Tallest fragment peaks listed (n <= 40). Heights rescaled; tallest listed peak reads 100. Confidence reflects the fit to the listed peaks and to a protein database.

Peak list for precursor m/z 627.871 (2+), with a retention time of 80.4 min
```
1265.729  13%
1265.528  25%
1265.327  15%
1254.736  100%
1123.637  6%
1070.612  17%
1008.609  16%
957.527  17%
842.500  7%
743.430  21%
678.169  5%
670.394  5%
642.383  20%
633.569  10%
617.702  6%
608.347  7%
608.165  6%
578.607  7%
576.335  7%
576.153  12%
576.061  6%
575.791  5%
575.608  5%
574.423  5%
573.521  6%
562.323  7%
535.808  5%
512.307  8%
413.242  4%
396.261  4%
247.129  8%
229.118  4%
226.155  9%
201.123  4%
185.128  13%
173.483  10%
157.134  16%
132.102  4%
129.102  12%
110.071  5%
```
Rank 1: ALLDVTPKAVDL (almost certain, 99%)
Mods: none
Formula: C57H99N13O18
Calculated monoisotopic mass: 1253.7231 Da
Intensity explained: 60%
Bond coverage: 7 of 11
Observed mass: 1253.727 Da
What each peak is: 1254.736 (prec+), 743.430 (y7+), 642.383 (y6+), 1070.612 (y10+), 957.527 (y9+), 157.134 (a2+), 1008.609 (b10+), 185.128 (b2+), 247.129 (y2+), 512.307 (b5+), 842.500 (y8+), 562.323 (b11++), 1123.637 (b11+), 535.808 (y10++), 413.242 (b4+), 229.118 (y2-H2O+), 132.102 (y1+), 396.261 (internal PKAV)

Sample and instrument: Species of origin: Homo sapiens. Experimental condition: run type: fraction series; strain: SK-N-MC expressing HLA-A*02:01; material: cells; health: Ewing sarcoma; treatment: untreated; extract: HLA class I peptides (bb7.2 immunoprecipitation); fraction: 7. No enzymatic digestion preceded the measurement of these peptides. Source instrument: Orbitrap Fusion.